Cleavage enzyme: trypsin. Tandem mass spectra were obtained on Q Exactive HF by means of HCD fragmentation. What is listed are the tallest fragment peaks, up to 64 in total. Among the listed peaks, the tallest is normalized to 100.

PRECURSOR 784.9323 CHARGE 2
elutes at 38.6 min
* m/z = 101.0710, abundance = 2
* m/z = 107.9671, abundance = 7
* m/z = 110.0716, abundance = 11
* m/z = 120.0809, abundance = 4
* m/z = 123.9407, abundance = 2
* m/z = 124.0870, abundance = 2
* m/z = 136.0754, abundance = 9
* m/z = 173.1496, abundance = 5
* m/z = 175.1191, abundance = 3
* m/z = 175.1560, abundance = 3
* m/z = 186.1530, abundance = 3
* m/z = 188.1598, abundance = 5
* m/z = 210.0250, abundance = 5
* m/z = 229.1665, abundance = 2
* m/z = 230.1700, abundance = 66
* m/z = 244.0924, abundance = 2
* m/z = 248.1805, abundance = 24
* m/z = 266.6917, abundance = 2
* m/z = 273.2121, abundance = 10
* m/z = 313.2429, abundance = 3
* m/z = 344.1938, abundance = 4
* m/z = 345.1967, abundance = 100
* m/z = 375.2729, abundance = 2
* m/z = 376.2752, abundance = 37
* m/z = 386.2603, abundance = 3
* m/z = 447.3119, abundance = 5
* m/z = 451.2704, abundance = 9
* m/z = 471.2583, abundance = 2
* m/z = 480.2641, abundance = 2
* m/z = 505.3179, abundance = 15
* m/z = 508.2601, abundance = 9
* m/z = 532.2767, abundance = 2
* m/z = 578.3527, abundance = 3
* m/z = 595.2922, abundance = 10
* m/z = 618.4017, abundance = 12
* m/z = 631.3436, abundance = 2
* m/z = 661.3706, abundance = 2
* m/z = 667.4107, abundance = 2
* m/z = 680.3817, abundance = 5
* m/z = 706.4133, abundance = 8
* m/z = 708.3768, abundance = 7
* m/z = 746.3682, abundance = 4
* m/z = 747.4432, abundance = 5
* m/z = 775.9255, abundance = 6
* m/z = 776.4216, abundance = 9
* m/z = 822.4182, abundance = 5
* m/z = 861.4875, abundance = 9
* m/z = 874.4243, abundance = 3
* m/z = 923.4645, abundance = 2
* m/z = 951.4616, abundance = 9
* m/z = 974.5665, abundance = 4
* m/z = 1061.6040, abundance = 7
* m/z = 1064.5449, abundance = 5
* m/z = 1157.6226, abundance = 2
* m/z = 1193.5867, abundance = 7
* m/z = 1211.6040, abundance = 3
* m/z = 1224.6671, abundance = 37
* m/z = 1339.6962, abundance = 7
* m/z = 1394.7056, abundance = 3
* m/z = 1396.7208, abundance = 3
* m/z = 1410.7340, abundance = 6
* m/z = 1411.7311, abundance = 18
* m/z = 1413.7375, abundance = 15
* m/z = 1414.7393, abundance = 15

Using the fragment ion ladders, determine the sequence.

For the precursor at m/z 784.9323 in charge state 2+, the neutral mass is 1567.850 Da.

y ladder from the C-terminus, baseline water + proton = 19.018:
y1 376.2752: +357.2574 = K(+229.16)
y2 505.3179: +129.0427 = E
y3 618.4017: +113.0838 = L/I
y4 747.4432: +129.0415 = E
y5 861.4875: +114.0443 = N
y6 974.5665: +113.0790 = L/I
y7 1061.6040: +87.0375 = S
y8 1224.6671: +163.0631 = Y
Whole peptide (MH+) minus the last y ion: 344.19 = possibly D, after taking off the terminal +229.16

b series read N-terminus first; origin at a proton (1.007):
b1 345.1967: +344.1894 = possibly D, after taking off the terminal +229.16
b2 508.2601: +163.0634 = Y
b3 595.2922: +87.0321 = S
b4 708.3768: +113.0846 = L/I
b5 822.4182: +114.0414 = N
b6 951.4616: +129.0434 = E
b7 1064.5449: +113.0833 = L/I
b8 1193.5867: +129.0418 = E
From: last b ion; to: whole peptide (MH+ - H2O); difference: 357.26 = K(+229.16)

Together the steps give [gap 344.1894]YSLNELEK[TMT6plex], with each open stretch written as its mass. Leu and Ile weigh the same, so both are written L.

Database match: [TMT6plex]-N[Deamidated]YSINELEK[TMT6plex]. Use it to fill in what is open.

344.1894 = [TMT6plex]-N[Deamidated] (calculated 344.190)
The peptide's calculated mass is 1567.850 Da.

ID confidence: 0.99
Assigned peaks:
136.0754 → imm. Y
230.1700 → intact tag
244.0924 → internal NE
345.1967 → b1
376.2752 → y1
480.2641 → a2
505.3179 → y2
508.2601 → b2
595.2922 → b3
618.4017 → y3
680.3817 → a4
708.3768 → b4
747.4432 → y4
775.9255 → precursor-18^2
776.4216 → precursor-17^2
822.4182 → b5
861.4875 → y5
923.4645 → a6
951.4616 → b6
974.5665 → y6
1061.6040 → y7
1064.5449 → b7
1193.5867 → b8
1224.6671 → y8